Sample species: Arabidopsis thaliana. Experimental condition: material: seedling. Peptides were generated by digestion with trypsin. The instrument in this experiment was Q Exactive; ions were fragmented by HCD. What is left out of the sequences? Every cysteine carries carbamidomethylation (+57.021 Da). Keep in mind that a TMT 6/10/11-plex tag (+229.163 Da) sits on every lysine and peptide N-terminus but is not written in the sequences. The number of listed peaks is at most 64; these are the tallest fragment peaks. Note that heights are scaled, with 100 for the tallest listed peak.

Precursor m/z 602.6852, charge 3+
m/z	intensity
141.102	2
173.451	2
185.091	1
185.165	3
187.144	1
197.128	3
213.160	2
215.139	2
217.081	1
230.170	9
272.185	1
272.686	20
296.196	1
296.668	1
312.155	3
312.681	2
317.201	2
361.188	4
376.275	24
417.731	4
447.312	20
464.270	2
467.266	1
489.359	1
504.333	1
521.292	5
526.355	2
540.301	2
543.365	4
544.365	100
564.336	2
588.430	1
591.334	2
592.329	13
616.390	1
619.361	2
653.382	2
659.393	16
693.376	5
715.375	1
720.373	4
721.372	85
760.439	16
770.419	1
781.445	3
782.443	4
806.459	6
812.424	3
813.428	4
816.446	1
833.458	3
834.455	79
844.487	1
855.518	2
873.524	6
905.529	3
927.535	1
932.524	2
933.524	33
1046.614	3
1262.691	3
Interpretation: SFGAELVLTDPAK
Assignment confidence: 99%
Mods: only the fixed ones
Molecular formula: C77[13C]8H138N16[15N]2O24
Bond coverage: 12 of 12
Annotation:
376.275	y1
447.312	y2
544.365	y3
272.686	y3²⁺
659.393	y4
760.439	y5
873.524	y6
317.201	b1
464.270	b2
521.292	b3
592.329	b4
721.372	b5
834.455	b6
933.524	b7
1046.614	b8
1262.691	b10
526.355	y3-H2O
855.518	y6-H2O
816.446	b6-H2O
564.336	a4
693.376	a5
806.459	a6
905.529	a7
185.165	internal LV-CO
187.144	internal LT-CO
197.128	internal LT-H2O
213.160	internal LV
215.139	internal LT
217.081	internal TD
230.170	intact tag
Looks chimeric with: FYLQPLPPTEAAAR/3 at m/z 601.67, with b2 540.301, b3 653.382, y7 715.375, b4 781.445, y8 812.424